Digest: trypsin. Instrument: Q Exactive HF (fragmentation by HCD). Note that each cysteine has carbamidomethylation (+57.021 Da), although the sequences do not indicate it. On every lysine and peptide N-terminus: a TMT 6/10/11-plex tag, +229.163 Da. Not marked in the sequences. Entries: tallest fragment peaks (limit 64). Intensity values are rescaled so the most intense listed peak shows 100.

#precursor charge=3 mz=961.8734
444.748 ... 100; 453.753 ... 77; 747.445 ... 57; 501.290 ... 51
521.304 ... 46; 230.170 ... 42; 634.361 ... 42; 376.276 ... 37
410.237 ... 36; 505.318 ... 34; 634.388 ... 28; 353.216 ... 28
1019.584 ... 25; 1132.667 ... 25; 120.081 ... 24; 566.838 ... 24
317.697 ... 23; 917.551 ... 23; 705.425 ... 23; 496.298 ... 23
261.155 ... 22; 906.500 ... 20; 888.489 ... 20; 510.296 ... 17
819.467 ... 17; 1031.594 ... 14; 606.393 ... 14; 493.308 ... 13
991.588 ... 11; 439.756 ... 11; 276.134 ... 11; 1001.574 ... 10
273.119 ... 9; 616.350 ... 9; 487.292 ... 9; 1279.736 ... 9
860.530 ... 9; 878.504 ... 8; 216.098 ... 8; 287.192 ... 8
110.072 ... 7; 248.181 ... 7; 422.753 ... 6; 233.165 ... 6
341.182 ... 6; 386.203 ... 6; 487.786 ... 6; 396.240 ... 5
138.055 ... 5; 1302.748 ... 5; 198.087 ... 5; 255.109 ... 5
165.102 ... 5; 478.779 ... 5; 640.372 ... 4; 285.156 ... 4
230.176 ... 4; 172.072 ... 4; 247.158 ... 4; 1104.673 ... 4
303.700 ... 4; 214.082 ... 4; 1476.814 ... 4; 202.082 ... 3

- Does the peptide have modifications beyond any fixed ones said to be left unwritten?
  No reportable modification.

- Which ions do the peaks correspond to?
  110.072 imm(H); 120.081 imm(F); 172.072 internal NG; 198.087 internal QS-H2O; 202.082 internal NS; 216.098 internal QS; 230.170 tag ion; 255.109 internal ANS-H2O; 261.155 b3++; 273.119 internal ANS; 276.134 internal FQ; 285.156 internal NGI; 287.192 b1; 317.697 b4++; 353.216 b5++; 376.276 y1; 386.203 internal LANS; 410.237 b6++; 444.748 b7-H2O++; 453.753 b7++; 493.308 a3; 501.290 b8-H2O++; 505.318 y2; 510.296 b8++; 521.304 b3; 566.838 b9++; 606.393 a4; 616.350 y3-H2O; 634.361 y3; 634.388 b4; 640.372 b10++; 705.425 b5; 747.445 y4; 819.467 b6; 860.530 y5; 878.504 a7; 888.489 b7-H2O; 906.500 b7; 917.551 y6; 991.588 a8; 1001.574 b8-H2O; 1019.584 b8; 1031.594 y7; 1104.673 a9; 1132.667 b9; 1279.736 b10; 1302.748 y10; 1476.814 y12

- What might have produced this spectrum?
  GPHLANSILFQSSGLTNGIIEEK, probability 0.99

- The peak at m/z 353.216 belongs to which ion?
  That peak, m/z 353.216, is b5++: the first 5 residues (GPHLA), charge 2+.

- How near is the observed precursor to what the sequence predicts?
  The m/z should be 961.8709 in theory, so the error is +2.6 ppm.

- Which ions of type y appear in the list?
  y1, y2, y3, y4, y5, y6, y7, y10 and y12.

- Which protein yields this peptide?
  Guanine nucleotide-binding protein-like 3 (GNL3, Q9BVP2), residues 445 to 467.